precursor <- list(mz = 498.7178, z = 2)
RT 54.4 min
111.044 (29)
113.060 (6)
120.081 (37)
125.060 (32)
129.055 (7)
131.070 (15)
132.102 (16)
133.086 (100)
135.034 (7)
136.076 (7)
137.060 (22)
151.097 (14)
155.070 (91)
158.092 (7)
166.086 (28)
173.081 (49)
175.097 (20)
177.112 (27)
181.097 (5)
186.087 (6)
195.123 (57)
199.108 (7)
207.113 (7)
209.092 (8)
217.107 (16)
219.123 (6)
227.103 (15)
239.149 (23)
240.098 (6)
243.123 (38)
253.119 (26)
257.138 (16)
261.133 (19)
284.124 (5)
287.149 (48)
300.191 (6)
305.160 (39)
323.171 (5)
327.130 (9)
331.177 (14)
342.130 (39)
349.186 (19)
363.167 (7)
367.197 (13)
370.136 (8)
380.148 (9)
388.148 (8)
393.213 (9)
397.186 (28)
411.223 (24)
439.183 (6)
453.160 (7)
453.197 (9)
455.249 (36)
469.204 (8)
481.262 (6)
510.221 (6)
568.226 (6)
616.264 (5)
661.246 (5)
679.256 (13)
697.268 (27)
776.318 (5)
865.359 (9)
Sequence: NADSVEQSF
Confidence: fairly confident
Mods: none
Calculated mass: 995.4196 Da
Precursor mass error: +1.4 ppm
Share of listed intensity explained: 13%
Cleavages seen: 6 of 8
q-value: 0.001
Protein's organism: Homo sapiens
Order not fixed by the main ion series: N1-A2, D3-S4
What each peak is: 120.081 = F immonium | 166.086 = y1 | 253.119 = y2 | 865.359 = y8-NH3 | 388.148 = b4 | 370.136 = b4-H2O | 469.204 = b5-H2O | 158.092 = a2 | 363.167 = y3-H2O | 510.221 = y4 | 186.087 = b2 | 616.264 = b6

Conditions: The specimen is from Homo sapiens. Sample details: material: primary tumor tissue (rectum); clinical group: rectum adenocarcinoma; extract: HLA class I peptides (W6/32 immunoprecipitation). The peptides under study were measured in the absence of a protease digestion step. Acquisition was done on Orbitrap Ascend.